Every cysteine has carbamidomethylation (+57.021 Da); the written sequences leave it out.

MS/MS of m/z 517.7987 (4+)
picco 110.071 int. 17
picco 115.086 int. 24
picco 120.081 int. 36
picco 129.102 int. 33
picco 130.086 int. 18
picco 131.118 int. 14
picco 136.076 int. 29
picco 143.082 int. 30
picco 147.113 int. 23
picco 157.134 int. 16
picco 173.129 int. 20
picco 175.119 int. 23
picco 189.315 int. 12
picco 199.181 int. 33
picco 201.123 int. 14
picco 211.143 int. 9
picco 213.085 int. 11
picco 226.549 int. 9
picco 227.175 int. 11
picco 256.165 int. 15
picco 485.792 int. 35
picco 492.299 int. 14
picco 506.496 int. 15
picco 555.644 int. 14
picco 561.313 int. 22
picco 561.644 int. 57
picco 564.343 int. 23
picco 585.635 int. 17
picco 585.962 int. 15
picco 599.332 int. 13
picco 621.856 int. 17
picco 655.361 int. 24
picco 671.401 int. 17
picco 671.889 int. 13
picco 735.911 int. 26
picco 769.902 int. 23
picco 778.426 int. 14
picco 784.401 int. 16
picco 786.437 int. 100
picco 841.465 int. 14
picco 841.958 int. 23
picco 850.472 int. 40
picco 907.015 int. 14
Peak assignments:
147.113	y1
564.343	y9(2+)
621.856	y10(2+)
671.401	y11(2+)
735.911	y12(2+)
786.437	y13(2+)
850.472	y14(2+)
907.015	y15(2+)
143.082	b2
256.165	b3
129.102	y1-H2O
130.086	y1-NH3
841.465	y14-H2O(2+)
841.958	y14-NH3(2+)
115.086	a2
Assignment: AAILQTEVDALRLRLEEK
Confidence: 99%
Mods: none; Calculated mass: 2067.1688 Da; Precursor mass error: -1.5 ppm; Backbone bonds with an ion: 9 of 17; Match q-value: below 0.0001; Order not shown by the fragments: A10-E17

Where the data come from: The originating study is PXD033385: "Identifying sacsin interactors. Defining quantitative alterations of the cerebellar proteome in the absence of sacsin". Species in the dataset: Homo sapiens and Mus musculus. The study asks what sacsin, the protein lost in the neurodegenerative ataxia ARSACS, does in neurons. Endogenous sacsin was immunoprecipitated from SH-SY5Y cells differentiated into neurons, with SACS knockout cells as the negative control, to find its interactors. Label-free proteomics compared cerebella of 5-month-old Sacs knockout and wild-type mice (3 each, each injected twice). Protease used: trypsin. Note that fragmentation was by HCD.